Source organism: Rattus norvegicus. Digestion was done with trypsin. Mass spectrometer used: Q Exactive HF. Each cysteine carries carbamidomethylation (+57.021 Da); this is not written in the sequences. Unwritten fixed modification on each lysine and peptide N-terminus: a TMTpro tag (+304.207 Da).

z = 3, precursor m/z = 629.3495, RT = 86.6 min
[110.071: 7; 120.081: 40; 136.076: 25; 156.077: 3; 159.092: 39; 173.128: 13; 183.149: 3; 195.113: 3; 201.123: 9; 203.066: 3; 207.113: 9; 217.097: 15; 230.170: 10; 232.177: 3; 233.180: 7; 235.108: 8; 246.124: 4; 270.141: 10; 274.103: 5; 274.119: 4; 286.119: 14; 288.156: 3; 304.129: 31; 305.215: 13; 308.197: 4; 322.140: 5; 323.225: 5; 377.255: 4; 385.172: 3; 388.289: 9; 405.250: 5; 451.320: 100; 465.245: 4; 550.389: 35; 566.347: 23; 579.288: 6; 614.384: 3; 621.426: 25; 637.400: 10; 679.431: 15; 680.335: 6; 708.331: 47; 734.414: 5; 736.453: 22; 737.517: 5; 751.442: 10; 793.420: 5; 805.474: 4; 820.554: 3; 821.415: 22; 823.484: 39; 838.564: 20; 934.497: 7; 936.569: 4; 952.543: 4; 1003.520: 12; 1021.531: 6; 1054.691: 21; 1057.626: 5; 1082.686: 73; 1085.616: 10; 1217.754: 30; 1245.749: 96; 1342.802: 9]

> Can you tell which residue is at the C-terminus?
Lysine, symbol K.

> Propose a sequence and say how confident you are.
CNEIISWLDK
Probability correct: 99%
Could also be: none

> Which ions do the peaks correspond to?
159.092 W immonium
305.215 whole tag
451.320 y(1)
465.245 b(1)
566.347 y(2)
579.288 b(2)
679.431 y(3)
680.335 a(3)
708.331 b(3)
793.420 a(4)
821.415 b(4)
934.497 b(5)
952.543 y(5)
1003.520 b(6)-H2O
1021.531 b(6)